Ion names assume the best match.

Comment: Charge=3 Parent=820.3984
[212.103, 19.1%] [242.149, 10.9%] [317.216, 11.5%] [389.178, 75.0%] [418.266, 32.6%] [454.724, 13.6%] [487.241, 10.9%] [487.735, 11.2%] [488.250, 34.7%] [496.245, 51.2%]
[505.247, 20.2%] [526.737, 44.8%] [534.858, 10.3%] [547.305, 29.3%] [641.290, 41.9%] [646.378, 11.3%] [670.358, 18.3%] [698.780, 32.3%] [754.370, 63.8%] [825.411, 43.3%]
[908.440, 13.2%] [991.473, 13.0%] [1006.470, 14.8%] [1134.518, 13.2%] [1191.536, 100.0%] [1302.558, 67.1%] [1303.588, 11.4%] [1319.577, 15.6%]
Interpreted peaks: {"317.216": "y3 +AVK", "418.266": "y4 +T", "547.305": "y5 +E", "646.378": "y6 +V", "1134.518": "y10", "1191.536": "y11 +G", "212.103": "b2 +NP", "641.290": "b7", "754.370": "b8 +L", "825.411": "b9 +A", "1302.558": "y12-NH3", "908.440": "b10-H2O", "242.149": "int IQ"}
Possible identities:
#1 NPATGEALATTIQGEDEDVETAVK: 0.90
Modifications: none
Precursor mass error: +0.9 ppm
Intensity explained: 55%
Order not shown by the fragments: N1-P2, A3-A7, T10-Q13, E15-D18, A22-K24

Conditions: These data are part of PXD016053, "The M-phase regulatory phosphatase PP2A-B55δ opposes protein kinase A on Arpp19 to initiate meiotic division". In terms of species, the sample is from Xenopus laevis. enzyme=trypsin. Instrument = Q Exactive Plus.